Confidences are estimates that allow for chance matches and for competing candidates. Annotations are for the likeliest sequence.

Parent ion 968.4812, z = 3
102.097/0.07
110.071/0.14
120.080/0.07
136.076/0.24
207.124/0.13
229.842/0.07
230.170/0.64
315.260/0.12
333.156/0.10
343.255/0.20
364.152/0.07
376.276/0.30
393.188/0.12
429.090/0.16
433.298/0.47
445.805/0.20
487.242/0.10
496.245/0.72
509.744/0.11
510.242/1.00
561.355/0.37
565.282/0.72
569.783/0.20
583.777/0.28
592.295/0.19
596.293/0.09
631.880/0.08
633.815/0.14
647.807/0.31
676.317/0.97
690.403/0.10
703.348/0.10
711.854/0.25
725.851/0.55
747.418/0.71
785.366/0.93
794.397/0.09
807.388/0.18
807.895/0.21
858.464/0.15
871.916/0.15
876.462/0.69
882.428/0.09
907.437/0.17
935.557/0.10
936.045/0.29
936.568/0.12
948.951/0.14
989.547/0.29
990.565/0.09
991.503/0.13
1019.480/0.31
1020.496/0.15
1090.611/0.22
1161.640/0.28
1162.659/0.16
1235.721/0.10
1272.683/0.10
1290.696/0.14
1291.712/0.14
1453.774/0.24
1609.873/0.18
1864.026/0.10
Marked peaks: 110.071 H immonium, 120.080 F immonium, 136.076 Y immonium, 230.170 cleaved tag, 333.156 FQG internal, 364.152 YEA internal, 376.276 y1, 433.298 y2, 510.242 b7^2+, 561.355 y3, 565.282 b3, 583.777 b8^2+, 647.807 b9^2+, 676.317 b10^2+, 690.403 y4, 725.851 b11^2+, 747.418 y5, 785.366 b5, 807.388 b12^2+, 807.895 b12^2+ iso1, 858.464 y6-18, 871.916 b13^2+, 876.462 y6, 882.428 b6, 948.951 b15-18^2+, 989.547 y7, 1019.480 b7, 1161.640 y9
Ranked matches:
- (tmt)-GYDYGPHFQGVYEATLEGEQGK(tmt) - confident
Elemental formula: C126[13C]8H193N29[15N]2O41
Calculated monoisotopic mass: 2902.4179 Da
Precursor mass error: +1.3 ppm
Bonds covered: 17 of 21

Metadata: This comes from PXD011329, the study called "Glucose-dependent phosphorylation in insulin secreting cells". Source species: Rattus norvegicus. Sample details: strain: INS-1E; material: cell lysate; medium: Krebs-Ringer bicarbonate HEPES buffer; multiplexed conditions: high glucose 16.7 mM and low glucose 2.5 mM at 5, 30 and 60 min. The protease here was trypsin. The instrument was LTQ Orbitrap Elite.